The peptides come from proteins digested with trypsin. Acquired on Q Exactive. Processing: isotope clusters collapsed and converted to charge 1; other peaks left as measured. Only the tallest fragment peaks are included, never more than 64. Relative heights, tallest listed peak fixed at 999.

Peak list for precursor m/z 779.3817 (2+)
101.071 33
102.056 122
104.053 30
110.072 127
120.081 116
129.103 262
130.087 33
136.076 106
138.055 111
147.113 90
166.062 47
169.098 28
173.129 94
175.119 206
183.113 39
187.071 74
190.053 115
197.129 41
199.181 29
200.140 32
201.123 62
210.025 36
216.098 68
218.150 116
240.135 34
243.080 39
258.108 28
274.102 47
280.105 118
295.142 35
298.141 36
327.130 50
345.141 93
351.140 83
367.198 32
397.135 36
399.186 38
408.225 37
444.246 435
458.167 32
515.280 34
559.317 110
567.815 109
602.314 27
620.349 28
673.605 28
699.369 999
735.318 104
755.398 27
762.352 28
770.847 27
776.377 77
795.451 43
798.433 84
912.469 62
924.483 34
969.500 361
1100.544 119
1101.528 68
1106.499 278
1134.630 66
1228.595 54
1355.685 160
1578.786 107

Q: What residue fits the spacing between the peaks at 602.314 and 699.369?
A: The gap comes to 97.055. The residue that fits is proline (P), residue mass 97.053.

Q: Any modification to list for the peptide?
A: The answer is no.

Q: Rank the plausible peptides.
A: {"LSEGAMGNVPSAPEAK": 0.99}

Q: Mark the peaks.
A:
* 102.056 = immonium E
* 104.053 = immonium M
* 129.103 = y1-H2O
* 130.087 = y1-NH3
* 147.113 = y1
* 169.098 = int AP
* 173.129 = a2
* 183.113 = b2-H2O
* 187.071 = int EG
* 197.129 = int VP
* 200.140 = y2-H2O
* 201.123 = b2
* 218.150 = y2
* 258.108 = int EGA
* 274.102 = int SEG
* 298.141 = int APE
* 345.141 = int SEGA
* 444.246 = y4
* 515.280 = y5
* 602.314 = y6
* 699.369 = y7
* 798.433 = y8
* 912.469 = y9
* 969.500 = y10
* 1100.544 = y11
* 1228.595 = y13

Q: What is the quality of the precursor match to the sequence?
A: The expected m/z is 779.3825, making the error -1.0 ppm.